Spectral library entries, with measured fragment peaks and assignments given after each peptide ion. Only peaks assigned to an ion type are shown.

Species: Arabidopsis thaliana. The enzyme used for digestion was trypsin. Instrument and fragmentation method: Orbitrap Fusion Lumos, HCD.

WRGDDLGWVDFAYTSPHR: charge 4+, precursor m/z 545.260
> 1093.509(22%) (y9)
> 986.454(50%) (b8)
> 978.485(19%) (y8)
> 831.415(57%) (y7)
> 800.372(100%) (b7)
> 760.376(90%) (y6)
> 743.353(29%) (b6)
> 630.266(63%) (b5)
> 597.311(87%) (y5)
> 547.260(21%) (y9^2+)
> 496.263(57%) (y4)
> 409.229(39%) (y3)
> 175.119(36%) (y1)
> 159.092(94%) (Imm-W)
How sure: 99%

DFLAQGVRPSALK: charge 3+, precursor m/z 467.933
> 1026.610(4%) (y10)
> 955.566(6%) (y9)
> 827.508(18%) (y8)
> 671.419(10%) (y6)
> 570.348(59%) (y11^2+)
> 513.806(59%) (y10^2+)
> 478.288(20%) (y9^2+)
> 469.776(7%) (y9-NH3^2+)
> 414.259(5%) (y8^2+)
> 376.186(4%) (b3)
> 285.156(11%) (int. QGV)
> 263.102(23%) (b2)
> 260.197(14%) (y2)
> 235.107(100%) (a2)
> 147.112(51%) (y1)
> 130.086(22%) (y1-NH3)
> 129.102(36%) (y1-H2O)
How sure: 99%

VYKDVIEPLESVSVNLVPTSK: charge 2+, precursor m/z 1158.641
> 1599.861(11%) (y15 isotope)
> 1598.869(10%) (y15)
> 1469.821(26%) (y14)
> 944.538(7%) (y9)
> 847.459(17%) (b7)
> 758.444(9%) (y7)
> 718.416(10%) (b6)
> 605.332(23%) (b5)
> 531.314(12%) (y5)
> 506.262(32%) (b4)
> 456.282(10%) (int. KDVI)
> 432.246(100%) (y4)
> 414.235(19%) (y4-H2O)
> 407.195(7%) (int. YKD)
> 343.198(7%) (int. KDV)
> 340.188(11%) (int. IEP)
> 335.193(7%) (y3)
> 235.145(12%) (a2)
> 234.145(14%) (y2)
How sure: 99%